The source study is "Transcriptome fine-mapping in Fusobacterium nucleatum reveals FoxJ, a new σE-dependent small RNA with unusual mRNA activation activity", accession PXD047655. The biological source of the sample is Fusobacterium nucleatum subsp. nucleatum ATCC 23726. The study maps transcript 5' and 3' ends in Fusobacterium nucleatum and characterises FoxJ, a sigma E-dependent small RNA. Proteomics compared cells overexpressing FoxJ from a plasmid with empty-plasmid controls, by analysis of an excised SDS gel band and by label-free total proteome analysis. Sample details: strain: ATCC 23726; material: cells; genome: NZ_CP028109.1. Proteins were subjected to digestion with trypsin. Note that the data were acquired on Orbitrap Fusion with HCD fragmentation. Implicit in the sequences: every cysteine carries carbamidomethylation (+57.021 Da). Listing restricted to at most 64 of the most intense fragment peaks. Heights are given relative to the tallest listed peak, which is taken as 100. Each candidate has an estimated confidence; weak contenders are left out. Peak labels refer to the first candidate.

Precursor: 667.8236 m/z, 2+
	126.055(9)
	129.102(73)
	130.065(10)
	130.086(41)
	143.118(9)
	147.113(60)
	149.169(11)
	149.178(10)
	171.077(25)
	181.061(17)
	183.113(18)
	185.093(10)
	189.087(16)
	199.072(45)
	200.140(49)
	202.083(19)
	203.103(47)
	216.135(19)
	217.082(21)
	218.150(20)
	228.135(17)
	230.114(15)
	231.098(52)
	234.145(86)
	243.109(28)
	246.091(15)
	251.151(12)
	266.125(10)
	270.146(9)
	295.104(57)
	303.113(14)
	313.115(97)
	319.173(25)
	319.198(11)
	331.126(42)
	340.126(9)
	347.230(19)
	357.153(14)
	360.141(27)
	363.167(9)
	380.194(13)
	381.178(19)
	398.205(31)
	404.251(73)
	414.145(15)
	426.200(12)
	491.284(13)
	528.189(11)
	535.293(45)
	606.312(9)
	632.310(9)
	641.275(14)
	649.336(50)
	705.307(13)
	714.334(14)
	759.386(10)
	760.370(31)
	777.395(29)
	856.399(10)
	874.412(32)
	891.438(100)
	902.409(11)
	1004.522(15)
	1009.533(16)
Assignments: 147.113 y1; 234.145 y2; 347.230 y3; 404.251 y4; 535.293 y5; 649.336 y6; 777.395 y7; 891.438 y8; 1004.522 y9; 217.082 b2; 331.126 b3; 129.102 y1-18; 130.086 y1-17; 216.135 y2-18; 632.310 y6-17; 759.386 y7-18; 760.370 y7-17; 380.194 y7-18^2+; 874.412 y8-17; 199.072 b2-18; 313.115 b3-18; 426.200 b4-18; 189.087 a2; 200.140 NI-28 internal; 202.083 SN internal; 228.135 NI internal; 243.109 NQ internal; 246.091 NM internal; 303.113 NMG internal; 357.153 NQN internal
Sequence: ESNINQNMGLSK
Chance of being right: 99%
Elemental formula: C53H91N17O21S; Calculated mass: 1333.6296 Da; Precursor error: +2.3 ppm; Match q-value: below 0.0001; Source protein: Outer membrane protein (HMPREF0397_1296, D5RDL1); Location: 36-47; Organism: Fusobacterium nucleatum; Neutral mass: 1333.633 Da; Order taken from the database: E1-S2